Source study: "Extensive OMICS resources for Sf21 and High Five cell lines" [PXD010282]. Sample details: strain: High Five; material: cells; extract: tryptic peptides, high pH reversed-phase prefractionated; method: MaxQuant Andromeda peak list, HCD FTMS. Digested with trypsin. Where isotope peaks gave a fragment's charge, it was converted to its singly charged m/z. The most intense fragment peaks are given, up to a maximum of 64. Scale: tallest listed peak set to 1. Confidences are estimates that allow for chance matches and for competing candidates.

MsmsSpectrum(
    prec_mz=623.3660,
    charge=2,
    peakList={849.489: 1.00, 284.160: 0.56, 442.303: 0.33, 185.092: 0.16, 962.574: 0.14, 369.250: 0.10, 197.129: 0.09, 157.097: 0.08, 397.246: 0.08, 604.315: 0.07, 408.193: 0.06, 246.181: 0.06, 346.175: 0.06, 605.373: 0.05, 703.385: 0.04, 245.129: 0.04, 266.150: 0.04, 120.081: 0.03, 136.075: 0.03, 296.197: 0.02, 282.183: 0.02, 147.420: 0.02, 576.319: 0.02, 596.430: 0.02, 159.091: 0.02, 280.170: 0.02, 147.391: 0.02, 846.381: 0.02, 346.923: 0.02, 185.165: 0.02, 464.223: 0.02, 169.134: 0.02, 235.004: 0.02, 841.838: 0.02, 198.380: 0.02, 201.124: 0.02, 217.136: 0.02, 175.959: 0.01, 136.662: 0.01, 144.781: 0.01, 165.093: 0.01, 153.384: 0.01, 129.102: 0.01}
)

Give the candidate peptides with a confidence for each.
  SPVIPFYPVVK, confident

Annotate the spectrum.
Imm-F at 120.081, y1-H2O at 129.102, Imm-Y at 136.075, a2 at 157.097, internal PV-CO at 169.134, b2 at 185.092, internal PV at 197.129, internal PF-CO at 217.136, internal PF at 245.129, y2 at 246.181, b3-H2O at 266.150, b3 at 284.160, internal PVV at 296.197, a4 at 369.250, b4 at 397.246, internal PFY at 408.193, y4 at 442.303, internal PFYPV at 604.315, y5 at 605.373, internal PFYPVV at 703.385, y7 at 849.489, y8 at 962.574